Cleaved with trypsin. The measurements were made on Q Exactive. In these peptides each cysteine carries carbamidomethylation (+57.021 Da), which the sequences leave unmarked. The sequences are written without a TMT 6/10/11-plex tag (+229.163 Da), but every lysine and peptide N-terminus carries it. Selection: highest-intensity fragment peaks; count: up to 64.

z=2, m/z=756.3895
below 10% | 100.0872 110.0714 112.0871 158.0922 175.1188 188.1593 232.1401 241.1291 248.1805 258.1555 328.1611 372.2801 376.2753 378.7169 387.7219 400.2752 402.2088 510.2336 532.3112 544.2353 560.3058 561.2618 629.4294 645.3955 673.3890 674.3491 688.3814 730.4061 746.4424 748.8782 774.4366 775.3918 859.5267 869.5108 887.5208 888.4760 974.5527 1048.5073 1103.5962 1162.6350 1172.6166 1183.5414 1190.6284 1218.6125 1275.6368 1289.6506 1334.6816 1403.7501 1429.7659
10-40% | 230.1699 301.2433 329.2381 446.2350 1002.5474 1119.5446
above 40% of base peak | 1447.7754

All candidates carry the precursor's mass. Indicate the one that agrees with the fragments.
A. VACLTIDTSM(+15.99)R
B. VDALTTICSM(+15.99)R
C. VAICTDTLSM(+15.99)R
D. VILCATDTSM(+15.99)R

A, VACLTIDTSM(+15.99)R. Number of matched b and y ions: 12 for A, 5 for B, 8 for C and 8 for D.

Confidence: confident
Annotated peaks:
y1: 175.1188
y4: 510.2336
y10: 1183.5414
b1: 329.2381
b2: 400.2752
b3: 560.3058
b4: 673.3890
b5: 774.4366
b6: 887.5208
b7: 1002.5474
b8: 1103.5962
b9: 1190.6284
y1-NH3: 158.0922
y2-CH4SO: 258.1555
y4-CH4SO: 446.2350
y5-CH4SO: 561.2618
y6-CH4SO: 674.3491
y7-CH4SO: 775.3918
y8-CH4SO: 888.4760
y9-CH4SO: 1048.5073
y10-CH4SO: 1119.5446
b6-H2O: 869.5108
b9-H2O: 1172.6166
a1: 301.2433
a2: 372.2801
a3: 532.3112
a4: 645.3955
a5: 746.4424
a6: 859.5267
a7: 974.5527
a9: 1162.6350
immonium R-NH3: 112.0871
intact tag: 230.1699